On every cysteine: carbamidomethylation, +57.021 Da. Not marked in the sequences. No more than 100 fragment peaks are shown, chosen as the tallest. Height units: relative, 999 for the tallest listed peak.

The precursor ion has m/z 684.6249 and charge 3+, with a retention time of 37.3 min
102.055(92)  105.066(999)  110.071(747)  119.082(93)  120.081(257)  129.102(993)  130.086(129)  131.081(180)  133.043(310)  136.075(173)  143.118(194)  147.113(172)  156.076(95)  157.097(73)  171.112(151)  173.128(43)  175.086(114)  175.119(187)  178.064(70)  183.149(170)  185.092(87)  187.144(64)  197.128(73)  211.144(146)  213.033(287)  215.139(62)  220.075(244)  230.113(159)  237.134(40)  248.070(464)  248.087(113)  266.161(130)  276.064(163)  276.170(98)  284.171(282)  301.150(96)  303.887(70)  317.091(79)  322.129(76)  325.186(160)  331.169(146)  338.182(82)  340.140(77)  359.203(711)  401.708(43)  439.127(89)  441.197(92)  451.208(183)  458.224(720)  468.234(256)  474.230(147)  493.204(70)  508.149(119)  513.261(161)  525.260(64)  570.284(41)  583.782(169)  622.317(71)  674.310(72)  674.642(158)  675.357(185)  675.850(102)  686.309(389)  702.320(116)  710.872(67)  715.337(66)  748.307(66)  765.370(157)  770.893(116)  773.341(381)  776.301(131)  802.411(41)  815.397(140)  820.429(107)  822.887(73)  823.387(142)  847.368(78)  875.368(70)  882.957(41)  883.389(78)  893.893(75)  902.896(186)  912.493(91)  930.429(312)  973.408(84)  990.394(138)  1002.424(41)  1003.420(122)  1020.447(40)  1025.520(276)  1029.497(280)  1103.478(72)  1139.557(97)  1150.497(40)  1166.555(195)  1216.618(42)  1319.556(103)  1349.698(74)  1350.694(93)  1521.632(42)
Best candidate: SCCDYSLHVDISEW(ox)HK (confidence 75%)
Matched peaks: {"y1-H2O+": 129.102, "imm. H": 110.071, "b2+": 248.070, "y7+": 930.429, "imm. C(cam)": 133.043, "y2+": 284.171, "y8+": 1029.497, "y3-H2O+": 468.234, "a2+": 220.075, "y9+": 1166.555, "y14++": 902.896, "imm. Y": 136.075, "y1+": 147.113, "y9++": 583.782, "y12++": 765.370, "y13++ 13C": 823.387, "y6+": 815.397, "y2-H2O+": 266.161, "y1-NH3+": 130.086, "y5+": 702.320, "imm. E": 102.055, "internal CDY": 439.127, "internal SLH": 338.182, "y14-H2O++": 893.893, "y13++": 822.887}

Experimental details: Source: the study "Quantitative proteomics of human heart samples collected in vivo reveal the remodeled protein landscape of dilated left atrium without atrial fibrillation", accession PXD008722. This one is from Homo sapiens. Sample details: material: right atrium biopsy; clinical group: mitral valve regurgitation; fraction: 9. Cleaved with trypsin. The instrument in this experiment was Q Exactive; ions were fragmented by HCD.